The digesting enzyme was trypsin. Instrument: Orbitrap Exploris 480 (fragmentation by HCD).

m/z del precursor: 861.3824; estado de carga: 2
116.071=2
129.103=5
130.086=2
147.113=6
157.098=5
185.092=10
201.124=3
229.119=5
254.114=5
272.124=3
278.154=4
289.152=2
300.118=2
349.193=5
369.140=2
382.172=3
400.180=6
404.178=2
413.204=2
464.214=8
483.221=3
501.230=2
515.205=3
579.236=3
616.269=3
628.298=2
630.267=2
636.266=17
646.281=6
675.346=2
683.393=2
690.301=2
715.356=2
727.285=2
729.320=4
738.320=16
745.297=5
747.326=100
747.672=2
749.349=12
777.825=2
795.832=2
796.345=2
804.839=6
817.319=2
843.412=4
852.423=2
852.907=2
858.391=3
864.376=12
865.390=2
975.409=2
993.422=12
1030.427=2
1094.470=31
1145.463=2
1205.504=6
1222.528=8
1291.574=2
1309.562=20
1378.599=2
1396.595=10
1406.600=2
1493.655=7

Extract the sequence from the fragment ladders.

The neutral mass is 1720.750 Da for the 2+ precursor at m/z 861.3824.

y-ion series, C-terminus onward, starting at 19.018 (water plus a proton):
y1 147.113: +128.095 = K
y2 278.154: +131.041 = M
y3 349.193: +71.039 = A
y4 464.214: +115.021 = D
y6 636.266: +172.052 = maybe D + G; order not shown
y7 749.349: +113.083 = L/I
y8 864.376: +115.027 = D
y9 993.422: +129.046 = E
y10 1094.470: +101.048 = T
y11 1222.528: +128.058 = Q
y12 1309.562: +87.034 = S
y13 1396.595: +87.033 = S
y14 1493.655: +97.060 = P
From the end of the y ladder to the whole peptide (MH+): 228.10 = maybe D + L/I, or E + V, or M + P, or N + N; order not shown

Beginning at a proton (1.007), read the b ions from the N-terminus:
b2 229.119: +228.112 = maybe D + L/I, or E + V, or M + P; order not shown
b4 413.204: +184.085 = maybe P + S; order not shown
b6 628.298: +215.094 = maybe N + T, or Q + S; order not shown
b8 858.391: +230.093 = maybe E + T, or M + V; order not shown

These singly charged ions give only part of the sequence: <228.112>PSSQTEDL<172.052>DAMK. Any L could be I.

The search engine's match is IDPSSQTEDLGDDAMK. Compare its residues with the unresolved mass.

ID accounts for the 228.112 gap (calc. 228.111).
GD accounts for the 172.052 gap (calc. 172.048).
The whole peptide comes to 1720.746 Da, against 1720.750 measured.

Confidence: very strong, 99%
Assigned peaks: 147.11 = y1; 278.15 = y2; 349.19 = y3; 464.21 = y4; 636.27 = y6; 749.35 = y7; 864.38 = y8; 993.42 = y9; 1094.47 = y10; 1222.53 = y11; 1309.56 = y12; 1396.60 = y13; 1493.66 = y14; 747.33 = y14(2+); 804.84 = y15(2+); 229.12 = b2; 413.20 = b4; 628.30 = b6; 858.39 = b8; 129.10 = y1-18; 130.09 = y1-17; 975.41 = y9-18; 1205.50 = y11-17; 646.28 = y12-18(2+); 738.32 = y14-18(2+); 795.83 = y15-18(2+); 201.12 = a2; 157.10 = internal PS-28; 185.09 = internal PS; 254.11 = internal PSS-18; 272.12 = internal PSS; 300.12 = internal DPS; 404.18 = internal SSQT; 501.23 = internal PSSQT